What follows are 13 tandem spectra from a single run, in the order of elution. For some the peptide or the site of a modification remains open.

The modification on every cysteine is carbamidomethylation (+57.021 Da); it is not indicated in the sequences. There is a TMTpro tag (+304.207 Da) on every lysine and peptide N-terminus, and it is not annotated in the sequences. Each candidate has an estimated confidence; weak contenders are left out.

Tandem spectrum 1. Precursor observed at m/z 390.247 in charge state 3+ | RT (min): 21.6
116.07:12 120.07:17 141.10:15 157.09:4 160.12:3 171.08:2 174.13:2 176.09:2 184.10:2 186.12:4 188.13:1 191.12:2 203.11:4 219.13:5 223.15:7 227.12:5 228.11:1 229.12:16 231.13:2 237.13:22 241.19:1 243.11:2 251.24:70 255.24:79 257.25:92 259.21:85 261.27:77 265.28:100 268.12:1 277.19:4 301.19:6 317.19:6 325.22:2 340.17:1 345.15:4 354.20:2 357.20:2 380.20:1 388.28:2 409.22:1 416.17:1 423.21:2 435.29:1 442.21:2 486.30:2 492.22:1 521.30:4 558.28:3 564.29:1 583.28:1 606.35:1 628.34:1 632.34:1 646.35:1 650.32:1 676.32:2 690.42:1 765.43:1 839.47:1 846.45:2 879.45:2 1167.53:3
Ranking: unidentified

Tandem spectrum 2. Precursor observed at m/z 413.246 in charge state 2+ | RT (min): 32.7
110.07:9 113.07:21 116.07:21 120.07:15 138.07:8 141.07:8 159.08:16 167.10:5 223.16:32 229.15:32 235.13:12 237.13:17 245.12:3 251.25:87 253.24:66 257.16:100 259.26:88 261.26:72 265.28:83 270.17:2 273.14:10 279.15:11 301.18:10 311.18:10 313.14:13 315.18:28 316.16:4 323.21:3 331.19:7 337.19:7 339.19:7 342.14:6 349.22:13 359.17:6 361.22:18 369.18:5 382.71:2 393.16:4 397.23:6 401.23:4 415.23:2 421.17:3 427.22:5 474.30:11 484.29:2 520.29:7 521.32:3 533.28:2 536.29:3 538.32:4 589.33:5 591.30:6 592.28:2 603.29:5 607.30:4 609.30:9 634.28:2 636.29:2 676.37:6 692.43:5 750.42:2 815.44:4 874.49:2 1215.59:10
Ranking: no reliable match

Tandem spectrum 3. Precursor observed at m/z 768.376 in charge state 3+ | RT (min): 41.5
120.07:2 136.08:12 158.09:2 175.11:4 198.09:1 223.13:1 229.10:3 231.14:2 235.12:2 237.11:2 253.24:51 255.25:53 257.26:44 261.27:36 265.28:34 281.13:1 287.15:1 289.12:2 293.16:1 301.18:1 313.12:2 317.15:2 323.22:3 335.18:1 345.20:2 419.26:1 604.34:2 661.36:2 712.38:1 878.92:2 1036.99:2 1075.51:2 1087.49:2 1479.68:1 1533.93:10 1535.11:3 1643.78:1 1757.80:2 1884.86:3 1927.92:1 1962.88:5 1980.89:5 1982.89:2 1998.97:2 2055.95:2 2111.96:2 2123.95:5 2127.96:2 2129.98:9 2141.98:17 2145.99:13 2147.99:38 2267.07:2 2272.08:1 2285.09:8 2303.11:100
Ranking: unidentified

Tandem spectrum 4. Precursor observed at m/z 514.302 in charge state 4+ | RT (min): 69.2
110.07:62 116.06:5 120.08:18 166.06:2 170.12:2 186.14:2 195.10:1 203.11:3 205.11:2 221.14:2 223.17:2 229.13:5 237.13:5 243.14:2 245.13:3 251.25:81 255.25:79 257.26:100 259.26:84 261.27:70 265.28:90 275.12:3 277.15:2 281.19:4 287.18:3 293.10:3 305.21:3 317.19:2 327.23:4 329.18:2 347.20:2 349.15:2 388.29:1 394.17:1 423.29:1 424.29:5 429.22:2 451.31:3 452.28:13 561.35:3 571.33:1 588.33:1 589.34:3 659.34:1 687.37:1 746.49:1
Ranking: not identified

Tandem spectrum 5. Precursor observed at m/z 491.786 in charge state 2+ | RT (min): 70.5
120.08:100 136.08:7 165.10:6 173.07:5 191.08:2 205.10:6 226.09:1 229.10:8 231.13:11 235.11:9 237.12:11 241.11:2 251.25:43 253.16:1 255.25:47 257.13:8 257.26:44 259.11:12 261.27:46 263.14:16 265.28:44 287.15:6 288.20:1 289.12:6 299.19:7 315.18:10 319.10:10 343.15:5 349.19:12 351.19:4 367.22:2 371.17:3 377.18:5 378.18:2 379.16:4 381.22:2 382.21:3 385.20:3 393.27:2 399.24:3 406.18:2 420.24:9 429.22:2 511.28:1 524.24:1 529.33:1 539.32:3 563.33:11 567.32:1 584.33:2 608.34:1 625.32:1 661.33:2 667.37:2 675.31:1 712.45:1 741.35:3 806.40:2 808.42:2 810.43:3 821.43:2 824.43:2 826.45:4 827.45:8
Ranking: no confident match

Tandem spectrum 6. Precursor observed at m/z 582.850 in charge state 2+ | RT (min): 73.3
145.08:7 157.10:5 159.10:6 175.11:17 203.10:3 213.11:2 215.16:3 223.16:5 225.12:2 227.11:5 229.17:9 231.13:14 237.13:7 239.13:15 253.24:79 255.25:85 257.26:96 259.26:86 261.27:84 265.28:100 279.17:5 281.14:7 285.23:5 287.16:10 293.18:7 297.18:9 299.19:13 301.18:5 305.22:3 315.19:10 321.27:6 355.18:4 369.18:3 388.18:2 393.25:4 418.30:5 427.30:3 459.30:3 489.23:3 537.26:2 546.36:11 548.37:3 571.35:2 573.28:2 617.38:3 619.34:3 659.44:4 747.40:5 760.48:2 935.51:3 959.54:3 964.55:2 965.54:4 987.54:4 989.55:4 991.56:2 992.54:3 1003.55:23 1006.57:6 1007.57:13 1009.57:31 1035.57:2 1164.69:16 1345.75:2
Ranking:
* LQLTTER (uncertain)
Peak labels: 388.18 is y3-NH3, 418.30 is b1, 489.23 is y4-NH3, 546.36 is b2, 619.34 is y5, 659.44 is b3, 747.40 is y6, 1164.69 is p

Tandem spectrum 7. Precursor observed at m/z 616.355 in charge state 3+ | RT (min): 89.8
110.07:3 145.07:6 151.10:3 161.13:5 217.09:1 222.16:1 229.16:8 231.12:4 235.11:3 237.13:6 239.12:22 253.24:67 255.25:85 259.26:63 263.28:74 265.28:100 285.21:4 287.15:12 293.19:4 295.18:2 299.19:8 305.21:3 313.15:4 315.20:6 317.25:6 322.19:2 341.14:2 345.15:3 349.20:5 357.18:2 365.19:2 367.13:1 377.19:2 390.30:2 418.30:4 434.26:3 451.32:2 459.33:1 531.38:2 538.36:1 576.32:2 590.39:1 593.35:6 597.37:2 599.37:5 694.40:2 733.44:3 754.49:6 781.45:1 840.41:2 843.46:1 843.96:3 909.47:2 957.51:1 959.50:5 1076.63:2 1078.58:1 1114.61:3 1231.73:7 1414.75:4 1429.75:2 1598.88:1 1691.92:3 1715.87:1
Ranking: no peptide assigned

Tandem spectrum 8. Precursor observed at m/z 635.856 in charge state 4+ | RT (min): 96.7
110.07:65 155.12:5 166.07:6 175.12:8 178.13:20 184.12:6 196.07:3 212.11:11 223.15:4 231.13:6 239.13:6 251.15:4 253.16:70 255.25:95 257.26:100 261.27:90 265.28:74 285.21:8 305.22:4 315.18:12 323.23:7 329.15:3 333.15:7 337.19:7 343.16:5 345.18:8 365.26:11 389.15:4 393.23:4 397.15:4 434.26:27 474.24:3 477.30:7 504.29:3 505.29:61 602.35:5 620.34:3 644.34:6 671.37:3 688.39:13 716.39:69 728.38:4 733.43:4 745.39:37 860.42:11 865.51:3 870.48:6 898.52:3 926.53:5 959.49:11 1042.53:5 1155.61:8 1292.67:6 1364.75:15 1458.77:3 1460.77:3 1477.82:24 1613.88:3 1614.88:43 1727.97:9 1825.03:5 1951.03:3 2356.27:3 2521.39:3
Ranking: unknown

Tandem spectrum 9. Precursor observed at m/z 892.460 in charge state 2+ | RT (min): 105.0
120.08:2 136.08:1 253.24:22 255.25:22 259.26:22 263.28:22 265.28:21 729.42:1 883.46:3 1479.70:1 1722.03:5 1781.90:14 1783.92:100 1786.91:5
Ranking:
* FESSGQDMFK (uncertain)
Peak labels: 120.08 is Imm-F, 729.42 is y3, 883.46 is p-H2O++, 1783.92 is p

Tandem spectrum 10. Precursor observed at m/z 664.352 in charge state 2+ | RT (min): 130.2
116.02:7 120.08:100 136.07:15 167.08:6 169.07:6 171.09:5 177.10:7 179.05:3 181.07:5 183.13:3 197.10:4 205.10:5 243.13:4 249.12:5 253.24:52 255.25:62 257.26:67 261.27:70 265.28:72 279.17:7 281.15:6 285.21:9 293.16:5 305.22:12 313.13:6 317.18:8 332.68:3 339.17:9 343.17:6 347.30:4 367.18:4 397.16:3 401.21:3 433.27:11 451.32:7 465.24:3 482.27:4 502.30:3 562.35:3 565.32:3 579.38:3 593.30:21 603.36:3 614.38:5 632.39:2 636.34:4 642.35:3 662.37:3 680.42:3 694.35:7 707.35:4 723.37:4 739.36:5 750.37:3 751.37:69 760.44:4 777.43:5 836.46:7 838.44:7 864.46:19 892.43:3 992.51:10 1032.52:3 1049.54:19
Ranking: no reliable match

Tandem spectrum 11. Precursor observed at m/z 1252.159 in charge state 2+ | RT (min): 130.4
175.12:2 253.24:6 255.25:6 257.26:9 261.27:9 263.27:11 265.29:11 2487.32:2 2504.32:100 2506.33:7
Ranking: no confident match

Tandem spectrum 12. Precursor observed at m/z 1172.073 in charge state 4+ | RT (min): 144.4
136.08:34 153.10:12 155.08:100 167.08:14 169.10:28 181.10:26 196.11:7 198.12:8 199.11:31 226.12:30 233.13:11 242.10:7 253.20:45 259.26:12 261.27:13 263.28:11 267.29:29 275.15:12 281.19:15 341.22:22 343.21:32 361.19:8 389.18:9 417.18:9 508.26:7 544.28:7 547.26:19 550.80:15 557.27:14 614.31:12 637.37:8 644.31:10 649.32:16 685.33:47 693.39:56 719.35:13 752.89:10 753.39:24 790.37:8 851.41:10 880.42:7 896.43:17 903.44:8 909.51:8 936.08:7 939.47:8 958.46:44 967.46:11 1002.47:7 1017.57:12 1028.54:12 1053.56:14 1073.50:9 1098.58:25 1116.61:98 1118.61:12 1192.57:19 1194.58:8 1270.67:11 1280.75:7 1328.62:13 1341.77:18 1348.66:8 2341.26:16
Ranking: no confident match

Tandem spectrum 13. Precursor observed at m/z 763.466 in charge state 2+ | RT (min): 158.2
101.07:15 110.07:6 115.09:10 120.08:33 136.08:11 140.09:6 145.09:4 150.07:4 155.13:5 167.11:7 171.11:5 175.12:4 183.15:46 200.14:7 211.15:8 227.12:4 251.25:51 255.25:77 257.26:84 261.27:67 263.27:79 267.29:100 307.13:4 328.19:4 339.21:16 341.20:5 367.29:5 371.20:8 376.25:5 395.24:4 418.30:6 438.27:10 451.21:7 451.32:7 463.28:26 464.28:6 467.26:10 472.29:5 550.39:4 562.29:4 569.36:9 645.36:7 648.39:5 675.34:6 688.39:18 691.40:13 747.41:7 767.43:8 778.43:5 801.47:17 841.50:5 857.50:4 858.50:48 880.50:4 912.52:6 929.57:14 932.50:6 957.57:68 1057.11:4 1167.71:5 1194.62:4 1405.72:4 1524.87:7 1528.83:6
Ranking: unidentified

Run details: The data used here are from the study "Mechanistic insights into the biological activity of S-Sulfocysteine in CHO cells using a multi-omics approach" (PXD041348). Sample source (organism): Cricetulus griseus. Sample conditions: run type: fraction series; strain: CHO-K1 GS; material: cells; extract: tryptic peptides, high pH reversed-phase fraction; fraction: fraction 3. enzyme=trypsin. Data acquired on timsTOF Pro.